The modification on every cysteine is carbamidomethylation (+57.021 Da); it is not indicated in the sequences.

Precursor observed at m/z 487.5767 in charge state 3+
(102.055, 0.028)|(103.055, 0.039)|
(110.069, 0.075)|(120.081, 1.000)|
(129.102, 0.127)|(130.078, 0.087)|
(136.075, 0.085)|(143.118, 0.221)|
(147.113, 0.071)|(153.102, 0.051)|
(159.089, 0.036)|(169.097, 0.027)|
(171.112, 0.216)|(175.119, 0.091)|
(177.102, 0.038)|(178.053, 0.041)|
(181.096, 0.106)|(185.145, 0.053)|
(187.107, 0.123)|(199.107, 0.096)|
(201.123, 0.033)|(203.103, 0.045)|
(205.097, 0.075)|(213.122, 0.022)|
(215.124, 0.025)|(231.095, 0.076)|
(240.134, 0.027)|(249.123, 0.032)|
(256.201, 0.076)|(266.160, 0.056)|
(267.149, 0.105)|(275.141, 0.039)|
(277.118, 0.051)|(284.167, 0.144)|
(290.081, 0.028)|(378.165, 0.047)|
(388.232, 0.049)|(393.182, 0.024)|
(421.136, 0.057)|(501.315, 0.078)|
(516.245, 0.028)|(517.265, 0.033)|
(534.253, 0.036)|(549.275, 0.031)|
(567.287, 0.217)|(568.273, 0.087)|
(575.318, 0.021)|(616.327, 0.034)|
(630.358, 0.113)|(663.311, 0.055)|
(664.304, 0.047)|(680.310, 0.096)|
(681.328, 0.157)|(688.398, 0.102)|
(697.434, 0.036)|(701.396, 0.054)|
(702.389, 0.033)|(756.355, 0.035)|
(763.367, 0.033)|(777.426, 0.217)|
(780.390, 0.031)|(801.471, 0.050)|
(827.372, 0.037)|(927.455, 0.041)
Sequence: FGVTEFVNPADHK (confidence 99%)
Modified residues: none
Chemical formula: C67H97N17O20
Mass error: -0.9 ppm
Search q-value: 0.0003
Residues the ladder does not order: F1-G2, V3-E5, P9-D11
Identified fragments: 102.055: Imm-E; 110.069: Imm-H; 120.081: Imm-F; 129.102: y1-H2O; 147.113: y1; 169.097: int. PA; 177.102: a2; 201.123: int. VT; 203.103: int. TE-CO; 205.097: b2; 231.095: int. TE; 249.123: int. EF-CO; 266.160: y2-H2O; 267.149: y2-NH3; 275.141: y5-H2O²⁺; 277.118: int. EF; 284.167: y2; 378.165: int. TEF; 516.245: b5-H2O; 534.253: b5; 549.275: y5-H2O; 567.287: y5; 663.311: b6-H2O; 664.304: y6-NH3; 681.328: b6; 763.367: y7-NH3; 780.390: b7; 927.455: y8

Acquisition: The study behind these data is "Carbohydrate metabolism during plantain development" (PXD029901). Organism(s): Musa AAB Group. Digestion: trypsin. The data come from Q Exactive.